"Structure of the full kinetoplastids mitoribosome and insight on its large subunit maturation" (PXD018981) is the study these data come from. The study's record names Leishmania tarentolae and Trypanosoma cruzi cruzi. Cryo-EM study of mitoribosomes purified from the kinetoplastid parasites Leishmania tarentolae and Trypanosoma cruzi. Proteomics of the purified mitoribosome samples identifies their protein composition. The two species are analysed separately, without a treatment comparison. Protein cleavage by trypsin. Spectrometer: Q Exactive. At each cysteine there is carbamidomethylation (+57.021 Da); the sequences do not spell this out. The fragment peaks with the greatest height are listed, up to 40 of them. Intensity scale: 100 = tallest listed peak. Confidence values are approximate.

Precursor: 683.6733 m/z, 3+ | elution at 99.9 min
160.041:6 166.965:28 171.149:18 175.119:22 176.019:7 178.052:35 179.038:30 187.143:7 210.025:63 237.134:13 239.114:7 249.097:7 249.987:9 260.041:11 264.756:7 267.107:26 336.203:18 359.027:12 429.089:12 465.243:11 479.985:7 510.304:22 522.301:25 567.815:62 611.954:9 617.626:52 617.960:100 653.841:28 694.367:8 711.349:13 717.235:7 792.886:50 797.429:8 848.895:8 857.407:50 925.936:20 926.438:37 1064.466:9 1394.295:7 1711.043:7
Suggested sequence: VVHEYN[Deamidated]GDDRILDIYAR
P(correct): 0.99
Mods: deamidation on N6
Elemental formula: C90H137N25O30
Precursor mass error: +0.9 ppm
Measured neutral mass: 2047.998 Da
Residues whose order the peaks leave open: G7-D8, R10-D13, I14-A16
Peaks accounted for:
y1	175.119
y4	522.301
y8²⁺	510.304
y9²⁺	567.815
y11²⁺	653.841
y12²⁺	711.349
y13²⁺	792.886
y14²⁺	857.407
y15²⁺	925.936
y15³⁺	617.626
b3	336.203
b4	465.243
y14-NH3²⁺	848.895
a2	171.149
y15³⁺+i	617.960
y15²⁺+i	926.438